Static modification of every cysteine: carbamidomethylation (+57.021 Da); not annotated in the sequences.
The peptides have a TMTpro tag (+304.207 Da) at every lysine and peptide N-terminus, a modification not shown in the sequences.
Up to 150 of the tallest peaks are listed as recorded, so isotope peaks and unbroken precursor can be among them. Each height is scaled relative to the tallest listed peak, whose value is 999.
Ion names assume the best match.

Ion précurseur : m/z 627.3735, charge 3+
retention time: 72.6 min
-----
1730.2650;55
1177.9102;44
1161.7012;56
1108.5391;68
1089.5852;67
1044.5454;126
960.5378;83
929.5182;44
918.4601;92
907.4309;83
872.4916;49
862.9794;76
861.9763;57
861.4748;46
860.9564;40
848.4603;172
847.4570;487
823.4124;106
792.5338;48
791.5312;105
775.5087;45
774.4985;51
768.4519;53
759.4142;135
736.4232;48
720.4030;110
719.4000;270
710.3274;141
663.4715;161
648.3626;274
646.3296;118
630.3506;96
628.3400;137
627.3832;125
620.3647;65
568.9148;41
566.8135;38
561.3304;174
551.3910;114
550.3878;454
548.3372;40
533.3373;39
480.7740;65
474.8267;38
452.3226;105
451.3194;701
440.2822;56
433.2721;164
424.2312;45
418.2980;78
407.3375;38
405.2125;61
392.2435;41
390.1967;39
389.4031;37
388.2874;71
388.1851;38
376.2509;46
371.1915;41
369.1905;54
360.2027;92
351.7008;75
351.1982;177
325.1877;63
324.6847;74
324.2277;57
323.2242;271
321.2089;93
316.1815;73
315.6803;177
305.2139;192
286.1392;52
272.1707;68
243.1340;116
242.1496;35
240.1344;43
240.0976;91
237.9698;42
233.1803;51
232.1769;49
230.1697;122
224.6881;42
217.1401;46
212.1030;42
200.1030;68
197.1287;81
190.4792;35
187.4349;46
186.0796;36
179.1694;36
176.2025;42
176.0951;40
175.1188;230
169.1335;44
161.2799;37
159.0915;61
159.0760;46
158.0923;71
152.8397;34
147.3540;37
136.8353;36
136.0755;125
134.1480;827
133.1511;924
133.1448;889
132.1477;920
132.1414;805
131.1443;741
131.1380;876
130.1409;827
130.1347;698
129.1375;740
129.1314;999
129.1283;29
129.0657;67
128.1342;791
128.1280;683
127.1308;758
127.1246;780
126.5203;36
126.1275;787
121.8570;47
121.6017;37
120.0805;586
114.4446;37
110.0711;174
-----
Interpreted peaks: 126.1275 = reporter ion | 127.1246 = reporter ion | 127.1308 = reporter ion | 128.1280 = reporter ion | 128.1342 = reporter ion | 129.1283 = reporter ion | 129.1314 = reporter ion | 129.1375 = reporter ion | 130.1347 = reporter ion | 130.1409 = reporter ion | 131.1380 = reporter ion | 131.1443 = reporter ion | 132.1414 = reporter ion | 132.1477 = reporter ion | 133.1448 = reporter ion | 133.1511 = reporter ion | 134.1480 = reporter ion | 305.2139 = cleaved tag | 371.1915 = internal QLE | 433.2721 = b(1)+ | 451.3194 = y(1)+ | 452.3226 = y(1)+ isotope | 533.3373 = a(2)+ | 550.3878 = y(2)+ | 551.3910 = y(2)+ isotope | 561.3304 = b(2)+ | 620.3647 = a(3)+ | 630.3506 = b(3)-H2O+ | 648.3626 = b(3)+ | 663.4715 = y(3)+ | 719.4000 = b(4)+ | 720.4030 = b(4)+ isotope | 774.4985 = y(4)-NH3+ | 775.5087 = y(4)-NH3+ isotope | 791.5312 = y(4)+ | 792.5338 = y(4)+ isotope | 847.4570 = b(5)+ | 848.4603 = b(5)+ isotope | 960.5378 = b(6)+ | 1089.5852 = b(7)+
Ranked matches:
1) QQSAQLEQLVK (99%)
Modifications: only the fixed ones; Molecular formula: C70[13C]14H144N18[15N]4O25; Precursor error: -2.0 ppm; Explained intensity: 72%; Bond coverage: 10 of 10; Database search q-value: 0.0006; Protein match: FYVE and coiled-coil domain-containing protein 1 (FYCO1, Q9BQS8); Residues the ladder does not order: none

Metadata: Species of origin: Homo sapiens. Digestion enzyme: trypsin. Spectra were recorded on Orbitrap Exploris 480 using HCD fragmentation.